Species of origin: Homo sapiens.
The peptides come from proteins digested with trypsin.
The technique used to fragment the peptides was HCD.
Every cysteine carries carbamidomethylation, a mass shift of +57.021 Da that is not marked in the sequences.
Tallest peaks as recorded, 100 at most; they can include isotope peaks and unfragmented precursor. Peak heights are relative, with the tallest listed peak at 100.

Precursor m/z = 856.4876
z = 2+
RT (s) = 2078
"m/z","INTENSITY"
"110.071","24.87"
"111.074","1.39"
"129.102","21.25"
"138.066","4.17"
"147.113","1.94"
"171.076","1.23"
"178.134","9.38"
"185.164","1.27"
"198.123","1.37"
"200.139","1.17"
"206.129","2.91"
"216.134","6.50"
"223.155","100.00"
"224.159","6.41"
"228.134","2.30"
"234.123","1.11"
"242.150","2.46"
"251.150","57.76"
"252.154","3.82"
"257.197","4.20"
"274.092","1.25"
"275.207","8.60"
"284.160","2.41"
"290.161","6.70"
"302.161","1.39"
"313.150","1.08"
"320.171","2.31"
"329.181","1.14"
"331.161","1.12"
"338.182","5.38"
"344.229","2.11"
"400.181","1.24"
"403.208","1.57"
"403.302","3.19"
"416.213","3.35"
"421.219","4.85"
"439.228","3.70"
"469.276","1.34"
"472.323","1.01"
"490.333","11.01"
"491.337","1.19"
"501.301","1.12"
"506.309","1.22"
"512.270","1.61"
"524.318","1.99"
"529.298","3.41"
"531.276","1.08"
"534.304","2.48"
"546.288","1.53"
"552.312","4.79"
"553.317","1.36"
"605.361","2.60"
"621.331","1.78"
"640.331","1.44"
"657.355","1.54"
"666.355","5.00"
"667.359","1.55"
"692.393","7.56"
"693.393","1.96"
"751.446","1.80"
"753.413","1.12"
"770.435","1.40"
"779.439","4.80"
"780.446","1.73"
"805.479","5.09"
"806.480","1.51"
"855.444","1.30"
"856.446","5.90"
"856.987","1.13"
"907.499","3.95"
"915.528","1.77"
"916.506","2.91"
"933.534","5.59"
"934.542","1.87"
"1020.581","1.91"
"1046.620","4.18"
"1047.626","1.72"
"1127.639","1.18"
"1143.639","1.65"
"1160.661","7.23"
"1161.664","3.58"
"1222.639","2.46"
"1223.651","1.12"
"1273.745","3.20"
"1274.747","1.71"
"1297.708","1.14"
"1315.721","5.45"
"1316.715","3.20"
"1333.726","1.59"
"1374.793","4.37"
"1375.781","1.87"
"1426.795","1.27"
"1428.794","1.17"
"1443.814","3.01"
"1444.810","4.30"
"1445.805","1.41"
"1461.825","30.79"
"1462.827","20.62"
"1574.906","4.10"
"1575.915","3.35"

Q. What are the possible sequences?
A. HISTLNIQLSDSKKK (near certain, 99%)

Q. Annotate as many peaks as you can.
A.
110.07,immonium H
111.07,immonium H M+1
129.10,y(1)-H2O
147.11,y(1)
198.12,int SK-H2O
200.14,int LN-CO
216.13,int SK
223.16,a(2)
224.16,a(2) M+1
228.13,int LN
242.15,int IQ
251.15,b(2)
252.15,b(2) M+1
257.20,y(2)-H2O
275.21,y(2)
313.15,int DSK-H2O
320.17,b(3)-H2O
329.18,int TLN
331.16,int DSK
338.18,b(3)
344.23,int SKK
403.30,y(3)
416.21,int STLN
421.22,b(4)-H2O
439.23,b(4)
469.28,int LNIQ
472.32,y(4)-H2O
490.33,y(4)
491.34,y(4) M+1
524.32,a(5)
534.30,b(5)-H2O
552.31,b(5)
553.32,b(5) M+1
605.36,y(5)
666.36,b(6)
667.36,b(6) M+1
692.39,y(6)
693.39,y(6) M+1
751.45,a(7)
779.44,b(7)
780.45,b(7) M+1
805.48,y(7)
806.48,y(7) M+1
907.50,b(8)
915.53,y(8)-H2O
916.51,y(8)-NH3
933.53,y(8)
934.54,y(8) M+1
1020.58,b(9)
1046.62,y(9)
1047.63,y(9) M+1
1143.64,y(10)-NH3
1160.66,y(10)
1161.66,y(10) M+1
1222.64,b(11)
1223.65,b(11) M+1
1273.75,y(11)
1274.75,y(11) M+1
1374.79,y(12)
1443.81,y(13)-H2O
1444.81,y(13)-NH3
1445.81,y(13)-NH3 M+1
1461.83,y(13)
1462.83,y(13) M+1
1574.91,y(14)
1575.92,y(14) M+1